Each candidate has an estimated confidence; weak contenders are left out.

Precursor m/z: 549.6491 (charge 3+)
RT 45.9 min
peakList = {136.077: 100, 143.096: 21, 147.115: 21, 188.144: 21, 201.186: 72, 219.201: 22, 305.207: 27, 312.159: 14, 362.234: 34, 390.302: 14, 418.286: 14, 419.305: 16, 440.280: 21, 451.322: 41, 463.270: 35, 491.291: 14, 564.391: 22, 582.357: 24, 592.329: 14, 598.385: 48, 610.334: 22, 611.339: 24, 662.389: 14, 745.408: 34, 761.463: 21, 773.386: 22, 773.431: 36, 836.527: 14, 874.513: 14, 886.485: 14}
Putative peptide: (itraq8)-GTFYLYFK(itraq8)
Confidence: 0.99
Next best: none
Modified residues: an iTRAQ 8-plex tag on the N-terminus and an iTRAQ 8-plex tag on K8; Bond coverage: 7 of 7; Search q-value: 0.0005; Protein match: TetR family transcriptional regulator (TEU_06120, A0A097QTX7); Residues: 47-54
Ion assignments: Imm-Y (136.077), y2 (598.385), y1 (451.322), b4 (773.431), b2 (463.270), b1 (362.234), a4 (745.408), tag ion (305.207), a3 (582.357), b3 (610.334), y3 (761.463), y4 (874.513), b3-H2O (592.329), b5 (886.485)

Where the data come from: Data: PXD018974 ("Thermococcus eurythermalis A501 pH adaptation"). The sample was taken from Thermococcus eurythermalis. Experimental condition: strain: A501; material: cells; medium: Thermococcales rich medium; time: mid-exponential phase; mixed conditions: pH 4, pH 7 (control), pH 9; genome: CP008887-CP008888. Proteolysis was carried out with trypsin. Instrument used: TripleTOF 5600.